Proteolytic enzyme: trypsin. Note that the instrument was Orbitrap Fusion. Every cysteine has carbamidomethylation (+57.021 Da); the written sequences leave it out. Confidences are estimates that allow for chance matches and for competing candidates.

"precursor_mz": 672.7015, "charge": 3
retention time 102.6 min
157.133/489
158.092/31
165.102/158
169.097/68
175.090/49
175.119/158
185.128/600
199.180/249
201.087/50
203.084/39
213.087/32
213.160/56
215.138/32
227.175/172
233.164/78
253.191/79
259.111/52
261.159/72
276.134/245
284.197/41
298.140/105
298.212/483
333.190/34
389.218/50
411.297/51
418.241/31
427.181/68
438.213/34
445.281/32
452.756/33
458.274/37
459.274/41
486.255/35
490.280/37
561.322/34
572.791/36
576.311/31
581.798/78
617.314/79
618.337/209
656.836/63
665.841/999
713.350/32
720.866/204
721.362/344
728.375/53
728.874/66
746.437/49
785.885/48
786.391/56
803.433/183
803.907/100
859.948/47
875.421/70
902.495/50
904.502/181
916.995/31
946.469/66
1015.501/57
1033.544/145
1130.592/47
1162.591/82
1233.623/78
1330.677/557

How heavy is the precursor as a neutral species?
The expression (m/z − 1.00728) × 3 evaluates to 2015.083 Da.

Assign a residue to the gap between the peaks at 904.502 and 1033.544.
The gap comes to 129.042. The residue that fits is glutamate (E), residue mass 129.043.

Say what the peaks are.
m/z 175.119: y1
m/z 490.280: y4
m/z 561.322: y5
m/z 618.337: y6
m/z 746.437: y7
m/z 904.502: y9
m/z 452.756: y9++
m/z 1033.544: y10
m/z 1162.591: y11
m/z 581.798: y11++
m/z 1233.623: y12
m/z 617.314: y12++
m/z 1330.677: y13
m/z 665.841: y13++
m/z 859.948: y16++
m/z 185.128: b2
m/z 298.212: b3
m/z 411.297: b4
m/z 158.092: y1-NH3
m/z 572.791: y11-H2O++
m/z 656.836: y13-H2O++
m/z 720.866: y14-H2O++
m/z 721.362: y14-NH3++
m/z 157.133: a2
m/z 169.097: internal-PA
m/z 175.090: internal-AM-CO
m/z 199.180: internal-IL-CO
m/z 201.087: internal-AE
m/z 203.084: internal-AM
m/z 227.175: internal-IL
m/z 233.164: internal-IF-CO
m/z 261.159: internal-IF
m/z 276.134: internal-FQ
m/z 298.140: internal-PAE
m/z 389.218: internal-IFQ
m/z 427.181: internal-PAEE

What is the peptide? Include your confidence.
AILIFQPAEETGKGAMALR
Certainty: firm, 99%

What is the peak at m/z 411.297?
m/z 411.297 is due to b4, that is, the first 4 residues (AILI), charge 1+.

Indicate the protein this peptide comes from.
Amidohydrolase family protein (SPO2101, Q5LRM4, Ruegeria pomeroyi), residues 123 to 141.

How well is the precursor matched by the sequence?
Against the calculated m/z of 672.7031, the error is -2.3 ppm.